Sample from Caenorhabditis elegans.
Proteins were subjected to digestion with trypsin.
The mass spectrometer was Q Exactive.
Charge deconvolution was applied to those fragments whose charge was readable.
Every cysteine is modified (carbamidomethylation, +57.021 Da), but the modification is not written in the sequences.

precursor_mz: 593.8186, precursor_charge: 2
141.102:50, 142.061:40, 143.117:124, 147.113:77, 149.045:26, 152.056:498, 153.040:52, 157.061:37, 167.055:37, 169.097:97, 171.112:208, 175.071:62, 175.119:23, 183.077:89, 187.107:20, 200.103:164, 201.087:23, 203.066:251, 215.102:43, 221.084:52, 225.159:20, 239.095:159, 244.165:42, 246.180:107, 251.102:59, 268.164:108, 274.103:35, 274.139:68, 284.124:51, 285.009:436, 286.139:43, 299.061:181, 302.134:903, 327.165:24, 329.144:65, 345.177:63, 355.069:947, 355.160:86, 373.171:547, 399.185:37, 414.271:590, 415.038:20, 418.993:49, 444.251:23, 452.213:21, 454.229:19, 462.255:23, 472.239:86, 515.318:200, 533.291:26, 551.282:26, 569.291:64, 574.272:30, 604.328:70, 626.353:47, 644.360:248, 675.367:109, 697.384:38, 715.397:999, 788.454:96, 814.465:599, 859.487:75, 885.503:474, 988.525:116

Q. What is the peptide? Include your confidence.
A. SDVAVAETPAVK (near certain, 99%)

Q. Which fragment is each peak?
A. y1 147.11, y2 246.18, y4 414.27, y5 515.32, y6 644.36, y7 715.40, y8 814.47, y9 885.50, b2 203.07, b3 302.13, b4 373.17, b5 472.24, y6-18 626.35, y7-18 697.38, b3-18 284.12, b4-18 355.16, b5-18 454.23, a2 175.07, a3 274.14, a4 345.18, int. PA-28 141.10, int. VA-28 143.12, int. PA 169.10, int. VA 171.11, int. AE-18 183.08, int. DV-28 187.11, int. AE 201.09, int. DV 215.10, int. PAV 268.16, int. DVA 286.14, int. AETP 399.19

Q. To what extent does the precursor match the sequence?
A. Taking 593.8193 as the calculated m/z, the error equals -1.2 ppm.